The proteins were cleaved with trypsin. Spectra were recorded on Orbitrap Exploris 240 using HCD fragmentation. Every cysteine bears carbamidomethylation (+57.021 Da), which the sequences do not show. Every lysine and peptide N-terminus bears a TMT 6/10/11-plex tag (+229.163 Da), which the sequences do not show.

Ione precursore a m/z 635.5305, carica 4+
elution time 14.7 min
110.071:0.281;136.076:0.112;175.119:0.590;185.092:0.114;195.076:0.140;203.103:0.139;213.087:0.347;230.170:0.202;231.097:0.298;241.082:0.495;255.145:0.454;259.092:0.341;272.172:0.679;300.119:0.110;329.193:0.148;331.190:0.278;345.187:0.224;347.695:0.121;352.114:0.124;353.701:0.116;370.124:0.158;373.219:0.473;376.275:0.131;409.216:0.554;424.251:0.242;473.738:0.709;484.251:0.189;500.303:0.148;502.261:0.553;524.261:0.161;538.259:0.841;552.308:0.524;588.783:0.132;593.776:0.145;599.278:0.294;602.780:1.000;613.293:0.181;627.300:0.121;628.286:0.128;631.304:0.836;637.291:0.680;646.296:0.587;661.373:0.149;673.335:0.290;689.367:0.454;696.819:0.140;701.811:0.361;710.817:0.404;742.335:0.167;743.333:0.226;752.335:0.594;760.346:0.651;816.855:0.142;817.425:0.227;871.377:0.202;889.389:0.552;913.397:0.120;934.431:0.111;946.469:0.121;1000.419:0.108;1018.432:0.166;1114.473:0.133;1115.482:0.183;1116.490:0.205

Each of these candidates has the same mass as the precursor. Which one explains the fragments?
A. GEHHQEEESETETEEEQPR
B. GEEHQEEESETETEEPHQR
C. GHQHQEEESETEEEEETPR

Choose C, GHQHQEEESETEEEEETPR.

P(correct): 0.99
Marked peaks: 110.07 is imm(H), 175.12 is y1, 203.10 is internal ET-CO, 213.09 is internal ET-H2O, 230.17 is whole tag, 231.10 is internal ET, 241.08 is internal EE-H2O, 255.15 is y2-NH3, 259.09 is internal EE, 272.17 is y2, 345.19 is b4 2+, 373.22 is y3, 409.22 is b5 2+, 424.25 is b2, 473.74 is b6 2+, 484.25 is y4-H2O, 502.26 is y4, 538.26 is b7 2+, 552.31 is b3, 593.78 is b8-H2O 2+, 602.78 is b8 2+, 613.29 is y5-H2O, 631.30 is y5, 637.29 is b9-H2O 2+, 646.30 is b9 2+, 661.37 is a4, 689.37 is b4, 701.81 is b10-H2O 2+, 710.82 is b10 2+, 742.34 is y6-H2O, 752.34 is b11-H2O 2+, 760.35 is y6, 816.86 is b12-H2O 2+, 817.43 is b5, 871.38 is y7-H2O, 889.39 is y7, 946.47 is b6, 1000.42 is y8-H2O, 1018.43 is y8
Apparently also in the isolation window: EAQDSSSYR, charge 2, m/z 636.31; its peaks: 599.28 is y5, 673.34 is b4, 913.40 is y8, 934.43 is b7